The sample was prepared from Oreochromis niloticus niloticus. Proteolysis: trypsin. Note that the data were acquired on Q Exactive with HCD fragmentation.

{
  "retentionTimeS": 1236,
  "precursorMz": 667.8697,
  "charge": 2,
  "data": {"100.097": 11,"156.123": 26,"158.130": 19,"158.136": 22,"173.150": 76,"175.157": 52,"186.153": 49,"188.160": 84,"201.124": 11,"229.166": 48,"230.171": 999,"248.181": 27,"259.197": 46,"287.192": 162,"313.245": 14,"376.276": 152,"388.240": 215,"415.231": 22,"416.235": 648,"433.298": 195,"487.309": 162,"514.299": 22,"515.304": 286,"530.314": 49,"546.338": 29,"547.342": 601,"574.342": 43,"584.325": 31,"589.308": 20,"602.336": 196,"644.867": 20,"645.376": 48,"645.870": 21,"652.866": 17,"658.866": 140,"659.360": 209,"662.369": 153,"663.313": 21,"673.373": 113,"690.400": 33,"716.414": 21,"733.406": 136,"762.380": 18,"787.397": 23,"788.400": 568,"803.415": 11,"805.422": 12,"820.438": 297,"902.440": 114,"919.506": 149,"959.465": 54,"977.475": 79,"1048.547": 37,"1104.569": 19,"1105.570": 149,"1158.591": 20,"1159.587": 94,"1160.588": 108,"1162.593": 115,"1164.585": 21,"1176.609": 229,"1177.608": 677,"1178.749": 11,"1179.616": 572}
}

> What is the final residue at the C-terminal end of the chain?
The residue is lysine (K).

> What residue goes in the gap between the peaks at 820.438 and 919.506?
The observed gap, 99.068, agrees with the residue mass of valine (V), 99.068.

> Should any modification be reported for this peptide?
Yes, namely a TMT 6/10/11-plex tag on the N-terminus and a TMT 6/10/11-plex tag on K9.

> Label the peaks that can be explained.
  230.171 intact tag
  259.197 a1
  287.192 b1
  376.276 y1
  388.240 a2
  416.235 b2
  433.298 y2
  487.309 a3
  515.304 b3
  530.314 y3-NH3
  547.342 y3
  574.342 a4
  584.325 b4-H2O
  602.336 b4
  645.376 a5
  658.866 parent-H2O++
  659.360 parent-NH3++
  662.369 y4
  673.373 b5
  733.406 y5
  788.400 b6
  803.415 y6-NH3
  820.438 y6
  902.440 b7
  919.506 y7
  959.465 b8
  1048.547 y8

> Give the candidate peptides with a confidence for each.
(+229.16)-GEVSADNGK(+229.16)
Certainty: 0.99

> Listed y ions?
y1, y2, y3, y4, y5, y6, y7 and y8.